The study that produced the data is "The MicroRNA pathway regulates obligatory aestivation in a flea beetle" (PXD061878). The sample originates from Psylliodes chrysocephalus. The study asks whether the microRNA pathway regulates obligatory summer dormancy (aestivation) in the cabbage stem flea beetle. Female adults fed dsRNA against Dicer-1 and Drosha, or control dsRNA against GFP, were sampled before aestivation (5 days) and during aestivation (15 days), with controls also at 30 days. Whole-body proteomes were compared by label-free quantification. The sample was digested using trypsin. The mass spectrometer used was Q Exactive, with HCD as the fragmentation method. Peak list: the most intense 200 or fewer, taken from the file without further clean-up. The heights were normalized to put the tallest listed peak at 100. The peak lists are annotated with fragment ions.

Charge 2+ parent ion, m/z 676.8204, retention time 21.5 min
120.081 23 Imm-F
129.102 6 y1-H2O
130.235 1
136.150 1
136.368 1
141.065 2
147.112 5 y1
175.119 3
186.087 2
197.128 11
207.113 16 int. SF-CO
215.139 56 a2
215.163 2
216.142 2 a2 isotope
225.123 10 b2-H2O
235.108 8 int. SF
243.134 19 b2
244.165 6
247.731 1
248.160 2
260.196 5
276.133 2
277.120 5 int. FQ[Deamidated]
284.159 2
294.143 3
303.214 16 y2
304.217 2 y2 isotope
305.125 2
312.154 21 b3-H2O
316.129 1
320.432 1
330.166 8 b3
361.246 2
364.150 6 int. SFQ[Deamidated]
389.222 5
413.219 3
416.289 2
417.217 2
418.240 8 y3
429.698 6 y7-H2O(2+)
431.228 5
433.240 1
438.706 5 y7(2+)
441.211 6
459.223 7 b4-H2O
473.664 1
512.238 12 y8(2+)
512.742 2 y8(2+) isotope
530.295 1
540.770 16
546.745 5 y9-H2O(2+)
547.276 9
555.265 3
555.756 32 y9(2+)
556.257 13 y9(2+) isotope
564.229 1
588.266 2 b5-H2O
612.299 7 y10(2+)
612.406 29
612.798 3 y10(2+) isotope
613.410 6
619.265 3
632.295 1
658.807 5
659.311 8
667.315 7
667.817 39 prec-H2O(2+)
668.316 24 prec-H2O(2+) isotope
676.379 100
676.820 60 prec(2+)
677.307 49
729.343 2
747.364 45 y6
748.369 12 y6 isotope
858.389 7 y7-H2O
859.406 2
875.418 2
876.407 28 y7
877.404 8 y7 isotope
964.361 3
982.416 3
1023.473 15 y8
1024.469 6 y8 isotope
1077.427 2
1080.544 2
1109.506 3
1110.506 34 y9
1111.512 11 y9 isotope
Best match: ELSFQ[Deamidated]AEEDRK [0.99]
Modifications: deamidation on Q5
Chemical formula: C57H89N15O23
Calculated monoisotopic mass: 1351.6256 Da
Precursor error: +0.5 ppm
Backbone bonds with an ion: 8 of 10
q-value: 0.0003
Organism: Psylliodes chrysocephalus
Observed mass: 1351.626 Da
Order not fixed by the main ion series: A6-E8